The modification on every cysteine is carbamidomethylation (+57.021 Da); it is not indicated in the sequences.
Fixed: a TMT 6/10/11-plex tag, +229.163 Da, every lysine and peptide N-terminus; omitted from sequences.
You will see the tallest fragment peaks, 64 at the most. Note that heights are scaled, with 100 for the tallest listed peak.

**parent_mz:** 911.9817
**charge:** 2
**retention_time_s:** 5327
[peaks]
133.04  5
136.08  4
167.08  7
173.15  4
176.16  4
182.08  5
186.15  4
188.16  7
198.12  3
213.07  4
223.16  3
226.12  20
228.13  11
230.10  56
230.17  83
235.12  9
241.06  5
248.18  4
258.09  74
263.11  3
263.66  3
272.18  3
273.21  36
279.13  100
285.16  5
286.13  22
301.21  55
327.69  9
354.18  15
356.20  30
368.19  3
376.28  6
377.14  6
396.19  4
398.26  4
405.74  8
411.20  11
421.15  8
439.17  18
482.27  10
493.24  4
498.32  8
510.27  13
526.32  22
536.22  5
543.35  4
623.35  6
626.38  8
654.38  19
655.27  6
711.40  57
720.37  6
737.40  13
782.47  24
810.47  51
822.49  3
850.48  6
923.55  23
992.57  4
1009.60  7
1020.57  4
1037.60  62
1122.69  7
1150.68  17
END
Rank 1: APQQGVLNLHPCPY (prob. 99%)
PTMs: only the fixed ones | Molecular formula: C79[13C]4H128N21[15N]O22S | Theoretical neutral mass: 1821.9399 Da | Intensity explained: 81% | Bonds covered: 13 of 13 | Protein match: Laminin subunit alpha-5 (Lama5, Q61001) | Observed mass: 1821.949 Da | Order taken from the database: none
What each peak is: y1 (182.08); y2 (279.13); y3 (439.17); y4 (536.22); b1 (301.21); b2 (398.26); b3 (526.32); b4 (654.38); b5 (711.40); b6 (810.47); b7 (923.55); b8 (1037.60); b9 (1150.68); y3-H2O (421.15); b8-NH3 (1020.57); a1 (273.21); a3 (498.32); a4 (626.38); a6 (782.47); a8 (1009.60); a9 (1122.69); int PQ-CO (198.12); int PQ (226.12); int LN (228.13); int PC-CO (230.10); int HP (235.12); int PC (258.09); int QGV (285.16); int PQQ (354.18); int PQQG (411.20); int PQQGV (510.27); int PQQGVL (623.35); immonium C(cam) (133.04); immonium Y (136.08); intact tag (230.17)

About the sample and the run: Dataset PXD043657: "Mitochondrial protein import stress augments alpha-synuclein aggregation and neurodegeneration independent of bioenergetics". Species sampled: Mus musculus. Conditions of this sample: material: spinal cord, Triton X-100 insoluble fraction; extract: 0.5% Triton X-100 insoluble fraction. The enzyme used for digestion was trypsin. These spectra were measured on Orbitrap Fusion Lumos.